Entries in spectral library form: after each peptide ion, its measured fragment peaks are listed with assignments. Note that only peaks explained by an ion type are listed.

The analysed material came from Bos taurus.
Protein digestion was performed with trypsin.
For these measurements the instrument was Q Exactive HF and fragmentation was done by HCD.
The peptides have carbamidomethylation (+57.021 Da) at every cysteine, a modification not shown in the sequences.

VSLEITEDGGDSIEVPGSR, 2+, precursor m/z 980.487
<peaks>
175.119 : 27 = y1
254.153 : 9 = int(VPG)
262.154 : 9 = y2
282.183 : 19 = b3-H2O
298.141 : 18 = int(DSI-H2O)
312.157 : 9 = int(SLE-H2O)
316.149 : 15 = int(DSI)
330.166 : 16 = int(SLE)
411.222 : 8 = b4-H2O
416.226 : 100 = y4
429.238 : 26 = b4
443.255 : 11 = int(SLEI)
515.297 : 19 = y5
644.343 : 12 = y6
754.397 : 26 = b7-H2O
757.423 : 8 = y7
827.429 : 9 = y8-NH3
844.450 : 18 = y8
1073.525 : 35 = y11
1188.552 : 36 = y12
1418.647 : 61 = y14
</peaks>
Reliability: 0.90

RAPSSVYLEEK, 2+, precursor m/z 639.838
<peaks>
129.102 : 70 = y1-H2O
130.085 : 19 = y1-NH3
136.076 : 36 = Y immonium
147.113 : 100 = y1
258.143 : 40 = y2-H2O
276.154 : 34 = y2
371.194 : 11 = int(PSSV)
381.199 : 8 = b7++
387.188 : 13 = y3-H2O
405.196 : 11 = y3
518.278 : 8 = y4
598.333 : 38 = b6
630.828 : 21 = prec-H2O++
631.324 : 24 = prec-NH3++
681.344 : 9 = y5
733.392 : 12 = a7
761.392 : 49 = b7
762.407 : 26 = y6-H2O
846.481 : 18 = a8
874.484 : 30 = b8
975.524 : 29 = a9
1003.508 : 71 = b9
1104.560 : 20 = y10-H2O
1132.554 : 28 = b10
</peaks>
Reliability: 0.99

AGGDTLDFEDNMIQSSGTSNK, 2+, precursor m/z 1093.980
<peaks>
129.066 : 15 = b2
129.102 : 25 = y1-H2O
147.112 : 18 = y1
230.078 : 16 = int(GGD)
261.158 : 25 = y2
301.114 : 63 = b4
348.187 : 34 = y3
384.151 : 28 = b5-H2O
402.162 : 34 = b5
506.263 : 45 = y5
515.251 : 26 = b6
593.292 : 49 = y6
612.264 : 18 = b7-H2O
630.275 : 35 = b7
680.317 : 100 = y7
790.369 : 18 = y8-H2O
791.351 : 70 = y8-NH3
808.379 : 81 = y8
903.447 : 15 = y9-H2O
921.464 : 61 = y9
1052.518 : 36 = y10
1166.562 : 30 = y11
1281.592 : 35 = y12
1282.603 : 53 = y12 iso1
1410.623 : 23 = y13
1557.681 : 20 = y14
</peaks>
Reliability: 0.99

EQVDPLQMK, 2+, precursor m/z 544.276
<peaks>
129.102 : 23 = y1-H2O
130.085 : 9 = y1-NH3
147.113 : 27 = y1
240.098 : 58 = b2-H2O
241.083 : 7 = b2-NH3
258.110 : 18 = b2
278.155 : 15 = y2
308.677 : 9 = y5++
388.199 : 9 = y3-H2O
389.185 : 13 = y3-NH3
406.209 : 10 = y3
470.240 : 9 = int(PLQM)
519.292 : 16 = y4
616.347 : 100 = y5
731.380 : 24 = y6
830.439 : 19 = y7
</peaks>
Reliability: 0.99

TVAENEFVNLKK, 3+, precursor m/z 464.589
<peaks>
120.081 : 14 = F immonium
129.102 : 13 = y1-H2O
130.085 : 4 = y1-NH3
143.117 : 3 = int(VA-CO)
147.113 : 15 = y1
171.113 : 4 = int(VA)
173.092 : 23 = int(AE-CO)
173.128 : 100 = a2
183.113 : 2 = b2-H2O
200.139 : 2 = int(NL-CO)
201.087 : 15 = int(AE)
201.123 : 17 = b2
214.120 : 4 = int(VN)
226.084 : 5 = int(EN-H2O)
228.135 : 2 = int(NL)
242.188 : 3 = int(LK)
244.094 : 13 = int(EN)
244.165 : 69 = a3
275.208 : 7 = y2
315.128 : 6 = int(AEN)
361.185 : 3 = int(FVN)
383.190 : 3 = b4-H2O
388.291 : 4 = y3
391.157 : 4 = int(NEF)
401.201 : 3 = b4
444.174 : 2 = int(AENE)
485.310 : 3 = y4-NH3
487.768 : 2 = y8-NH3++
496.281 : 4 = y8++
502.335 : 11 = y4
551.796 : 2 = y9-H2O++
552.298 : 3 = y9-H2O++ iso1
584.377 : 3 = y5-NH3
596.322 : 3 = y10++
601.403 : 13 = y5
748.469 : 15 = y6
877.515 : 6 = y7
974.531 : 4 = y8-NH3
991.550 : 13 = y8
</peaks>
Reliability: 0.99